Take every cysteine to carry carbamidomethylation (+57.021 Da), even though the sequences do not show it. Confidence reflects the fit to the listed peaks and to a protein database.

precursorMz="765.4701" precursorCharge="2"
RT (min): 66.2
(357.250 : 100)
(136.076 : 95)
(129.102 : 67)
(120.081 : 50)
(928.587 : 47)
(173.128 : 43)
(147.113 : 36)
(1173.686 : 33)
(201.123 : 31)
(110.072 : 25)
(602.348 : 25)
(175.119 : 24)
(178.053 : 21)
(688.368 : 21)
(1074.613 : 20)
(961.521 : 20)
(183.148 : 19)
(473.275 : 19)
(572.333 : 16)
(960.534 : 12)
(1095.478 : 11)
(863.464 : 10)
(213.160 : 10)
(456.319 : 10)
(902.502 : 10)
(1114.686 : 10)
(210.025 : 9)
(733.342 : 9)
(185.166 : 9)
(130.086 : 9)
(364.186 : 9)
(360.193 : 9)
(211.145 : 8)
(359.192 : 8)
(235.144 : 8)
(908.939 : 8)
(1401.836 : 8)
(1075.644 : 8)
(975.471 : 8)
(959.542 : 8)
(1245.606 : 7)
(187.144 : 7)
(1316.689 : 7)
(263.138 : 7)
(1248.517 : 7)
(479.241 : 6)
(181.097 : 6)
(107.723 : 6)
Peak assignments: 147.113 -> y1 +K, 357.250 -> y3 +PL, 456.319 -> y4 +V, 928.587 -> y8, 1114.686 -> y10 +SV, 1401.836 -> y13 +SSL, 602.348 -> b6, 1074.613 -> b10, 1173.686 -> b11 +V, 129.102 -> y1-H2O, 130.086 -> y1-NH3, 173.128 -> internal-SL-CO, 183.148 -> internal-PL-CO, 185.166 -> internal-VI-CO, 201.123 -> internal-SL, 211.145 -> internal-PL, 213.160 -> internal-VI, 235.144 -> internal-YV-CO, 263.138 -> internal-YV, 360.193 -> internal-VPY, 473.275 -> internal-PYVI, 136.076 -> imm Y
Peptide call: KSSLSVPYVIVPLK (prob. 0.99)
Formula: C73H124N16O19
Calculated mass: 1528.9229 Da
Cleavages seen: 6 of 13
Stretches of unproven order: S2-L4, S5-V6, P7-I10, P12-L13

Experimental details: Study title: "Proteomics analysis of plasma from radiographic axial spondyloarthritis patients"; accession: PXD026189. The sample is from Homo sapiens. Sample conditions: material: depleted plasma; treatment: adalimumab; clinical group: axial spondyloarthritis, non-responder. Cleavage enzyme: trypsin. Instrument for these spectra: Q Exactive HF.